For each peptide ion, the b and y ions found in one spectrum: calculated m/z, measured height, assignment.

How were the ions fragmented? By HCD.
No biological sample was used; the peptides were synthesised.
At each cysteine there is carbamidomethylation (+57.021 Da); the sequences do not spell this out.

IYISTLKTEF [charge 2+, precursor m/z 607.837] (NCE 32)
  166.086;35% = y1
  277.155;100% = b2
  390.239;6% = b3
  396.177;5% = y3
  524.271;38% = y4
  578.318;2% = b5
  637.356;19% = y5
  738.403;16% = y6
  825.435;60% = y7
  938.519;37% = y8
  1049.588;3% = b9
  1101.583;11% = y9

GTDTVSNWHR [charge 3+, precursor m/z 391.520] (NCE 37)
  159.076;22% = b2
  175.119;85% = y1
  249.632;2% = y3^2
  306.654;2% = y4^2
  312.178;45% = y2
  350.170;10% = y5^2
  498.257;27% = y3
  612.300;26% = y4
  699.332;100% = y5
  798.401;21% = y6

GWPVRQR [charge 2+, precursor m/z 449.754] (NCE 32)
  175.119;33% = y1
  244.108;37% = b2
  303.178;7% = y2
  328.204;100% = y5^2
  341.161;2% = b3
  421.243;7% = y6^2
  459.279;3% = y3
  558.347;2% = y4
  596.330;9% = b5
  655.400;52% = y5
  724.389;7% = b6

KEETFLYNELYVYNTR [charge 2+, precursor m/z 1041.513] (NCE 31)
  175.119;9% = y1
  258.145;15% = b2
  276.167;10% = y2
  387.187;18% = b3
  390.210;16% = y3
  488.235;13% = b4
  553.273;39% = y4
  635.304;20% = b5
  652.341;33% = y5
  748.388;30% = b6
  815.405;46% = y6
  911.451;18% = b7
  928.489;38% = y7
  1057.531;31% = y8
  1154.536;12% = b9
  1171.574;77% = y9
  1334.638;100% = y10
  1430.684;4% = b11
  1447.722;55% = y11
  1594.790;14% = y12
  1695.838;10% = y13
  1824.880;3% = y14

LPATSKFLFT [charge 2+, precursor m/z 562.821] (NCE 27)
  120.066;4% = y1
  211.144;13% = b2
  267.134;14% = y2
  282.181;5% = b3
  373.216;2% = b7^2
  380.218;1% = y3
  383.229;2% = b4
  429.758;2% = b8^2
  470.261;1% = b5
  503.292;6% = b9^2
  506.279;100% = y9^2
  527.286;1% = y4
  598.356;1% = b6
  655.381;2% = y5
  742.413;7% = y6
  745.424;8% = b7
  843.461;16% = y7
  858.508;11% = b8
  914.498;23% = y8
  1005.577;3% = b9
  1011.551;8% = y9

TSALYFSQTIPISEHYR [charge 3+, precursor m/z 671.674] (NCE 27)
  175.119;4% = y1
  189.087;9% = b2
  260.124;21% = b3
  338.182;2% = y2
  373.208;10% = b4
  451.230;30% = y7^2
  475.241;3% = y3
  507.772;5% = y8^2
  536.271;3% = b5
  665.841;6% = y11^2
  683.340;3% = b6
  691.316;11% = y5
  739.375;7% = y12^2
  820.907;10% = y13^2
  877.449;2% = y14^2
  901.453;100% = y7
  912.968;4% = y15^2
  999.478;3% = b9
  1014.537;7% = y8
  1115.584;9% = y9
  1330.675;3% = y11

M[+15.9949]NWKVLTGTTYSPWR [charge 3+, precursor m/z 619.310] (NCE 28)
  175.119;30% = y1
  229.629;11% = y3^2
  262.086;9% = b2
  354.677;6% = y5^2
  405.201;8% = y6^2
  445.234;6% = b7^2
  448.165;12% = b3
  458.251;57% = y3
  545.283;88% = y4
  576.260;7% = b4
  591.301;20% = y10^2
  675.328;17% = b5
  704.883;8% = y12^2
  708.346;100% = y5
  788.412;15% = b6
  809.394;65% = y6
  889.460;17% = b7
  910.442;15% = y7
  967.463;27% = y8
  1047.529;7% = b9
  1068.511;13% = y9
  1148.577;5% = b10

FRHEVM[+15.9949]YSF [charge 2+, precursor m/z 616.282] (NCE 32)
  166.086;21% = y1
  253.118;25% = y2
  285.643;6% = b4^2
  304.177;8% = b2
  335.177;28% = b5^2
  408.695;100% = b6^2
  416.182;3% = y3
  441.236;6% = b3
  490.226;13% = b7^2
  533.742;10% = b8^2
  542.748;1% = y8^2
  563.217;1% = y4
  570.278;26% = b4
  669.347;34% = b5
  816.382;35% = b6
  928.387;1% = y7
  979.445;7% = b7
  1066.477;3% = b8
  1084.488;1% = y8

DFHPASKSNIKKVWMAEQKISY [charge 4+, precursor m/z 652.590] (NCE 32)
  182.081;54% = y1
  263.103;3% = b2
  269.113;48% = y2
  382.197;5% = y3
  392.193;4% = b7^2
  400.162;100% = b3
  510.292;11% = y4
  546.963;6% = b14^3
  590.643;10% = b15^3
  608.994;5% = y15^3
  613.320;7% = b11^2
  614.322;6% = b16^3
  638.351;11% = y5
  657.337;11% = b17^3
  677.367;13% = b12^2
  700.023;10% = b18^3
  726.902;3% = b13^2
  736.733;34% = y19^3
  742.721;6% = b19^3
  755.908;4% = y12^2
  767.393;13% = y6
  783.378;4% = b7
  838.430;21% = y7
  869.471;4% = y14^2
  912.987;4% = y15^2
  920.980;6% = b16^2
  969.471;6% = y8
  1049.531;4% = b18^2

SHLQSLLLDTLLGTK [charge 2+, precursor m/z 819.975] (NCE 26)
  147.113;4% = y1
  225.098;100% = b2
  248.160;5% = y2
  305.182;20% = y3
  338.182;68% = b3
  418.266;10% = y4
  466.241;32% = b4
  531.350;4% = y5
  553.273;13% = b5
  554.803;4% = b10^2
  611.346;1% = b11^2
  632.398;15% = y6
  651.387;1% = y12^2
  666.357;18% = b6
  667.888;1% = b12^2
  696.398;1% = b13^2
  707.929;2% = y13^2
  746.922;1% = b14^2
  747.425;22% = y7
  776.459;17% = y14^2
  779.441;19% = b7
  860.509;29% = y8
  892.525;12% = b8
  973.593;33% = y9
  1007.552;8% = b9
  1086.677;17% = y10
  1108.600;4% = b10
  1173.709;42% = y11
  1221.684;4% = b11
  1301.767;42% = y12
  1334.768;6% = b12
  1391.789;1% = b13
  1414.852;51% = y13
  1492.837;2% = b14

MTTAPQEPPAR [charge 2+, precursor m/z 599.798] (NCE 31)
  175.119;2% = y1
  233.095;10% = b2
  334.143;5% = b3
  343.209;1% = y3
  397.711;49% = y7^2
  405.180;3% = b4
  433.230;5% = y8^2
  440.262;33% = y4
  534.278;1% = y10^2
  569.304;8% = y5
  697.363;6% = y6
  794.416;100% = y7
  865.453;12% = y8
  966.500;18% = y9
  1067.548;4% = y10

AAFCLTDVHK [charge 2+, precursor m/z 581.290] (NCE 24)
  143.081;6% = b2
  147.113;8% = y1
  284.172;9% = y2
  290.150;9% = b3
  383.240;6% = y3
  436.718;13% = y7^2
  450.181;8% = b4
  498.267;9% = y4
  510.253;100% = y8^2
  545.771;17% = y9^2
  563.265;6% = b5
  599.315;27% = y5
  712.399;28% = y6
  872.429;40% = y7
  878.408;2% = b8
  1015.467;8% = b9
  1019.498;15% = y8

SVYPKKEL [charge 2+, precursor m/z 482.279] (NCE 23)
  132.102;3% = y1
  187.108;38% = b2
  261.145;1% = y2
  307.697;3% = y5^2
  350.171;14% = b3
  389.229;100% = y6^2
  416.732;12% = b7^2
  438.763;5% = y7^2
  447.224;1% = b4
  517.334;5% = y4
  614.387;58% = y5
  703.414;4% = b6
  777.451;43% = y6
  832.456;3% = b7